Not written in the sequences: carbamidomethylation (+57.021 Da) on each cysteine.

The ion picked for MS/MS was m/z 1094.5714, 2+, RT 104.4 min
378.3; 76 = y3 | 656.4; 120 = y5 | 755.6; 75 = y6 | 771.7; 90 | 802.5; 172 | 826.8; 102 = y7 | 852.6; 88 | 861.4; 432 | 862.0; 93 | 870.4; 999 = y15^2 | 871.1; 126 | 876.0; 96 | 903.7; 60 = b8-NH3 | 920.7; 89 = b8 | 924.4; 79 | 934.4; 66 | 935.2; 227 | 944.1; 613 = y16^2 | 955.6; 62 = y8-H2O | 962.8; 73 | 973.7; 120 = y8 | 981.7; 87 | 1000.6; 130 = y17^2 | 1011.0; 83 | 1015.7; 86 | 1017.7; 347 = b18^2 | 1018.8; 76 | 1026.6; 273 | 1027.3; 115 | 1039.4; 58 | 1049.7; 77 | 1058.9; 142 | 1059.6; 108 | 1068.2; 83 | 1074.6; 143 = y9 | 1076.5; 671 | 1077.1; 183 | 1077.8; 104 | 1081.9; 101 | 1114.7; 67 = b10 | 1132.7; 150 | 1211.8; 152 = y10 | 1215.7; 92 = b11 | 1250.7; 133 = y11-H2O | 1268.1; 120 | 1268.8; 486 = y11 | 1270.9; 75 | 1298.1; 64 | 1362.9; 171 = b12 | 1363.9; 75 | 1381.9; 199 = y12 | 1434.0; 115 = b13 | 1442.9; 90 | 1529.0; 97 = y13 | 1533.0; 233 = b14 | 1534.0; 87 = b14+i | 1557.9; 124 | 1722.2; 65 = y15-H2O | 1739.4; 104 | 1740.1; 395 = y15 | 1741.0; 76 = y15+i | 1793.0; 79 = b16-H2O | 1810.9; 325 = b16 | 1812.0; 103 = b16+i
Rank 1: STIFPNFIGHTFAVYDGR[Label:13C(6)15N(4)]K[Label:13C(6)15N(2)] (prob. 99%)
Mods: a heavy SILAC label on R18 and a heavy SILAC label on K19
Share of listed intensity explained: 56%
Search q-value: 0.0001
Species: Staphylococcus aureus
Measured neutral mass: 2187.128 Da

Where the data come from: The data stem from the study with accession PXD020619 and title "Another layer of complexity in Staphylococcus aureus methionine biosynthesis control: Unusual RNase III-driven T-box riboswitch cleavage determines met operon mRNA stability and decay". The material is from Staphylococcus aureus subsp. aureus str. Newman. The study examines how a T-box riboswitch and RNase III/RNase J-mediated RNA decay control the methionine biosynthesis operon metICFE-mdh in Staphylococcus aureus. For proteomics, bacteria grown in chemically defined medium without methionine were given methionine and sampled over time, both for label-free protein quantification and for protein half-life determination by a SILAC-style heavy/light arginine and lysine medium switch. The protein sample was treated with trypsin for digestion. MS/MS fragmentation: CID. Low-resolution MS/MS; allow 0.5 m/z on fragment masses.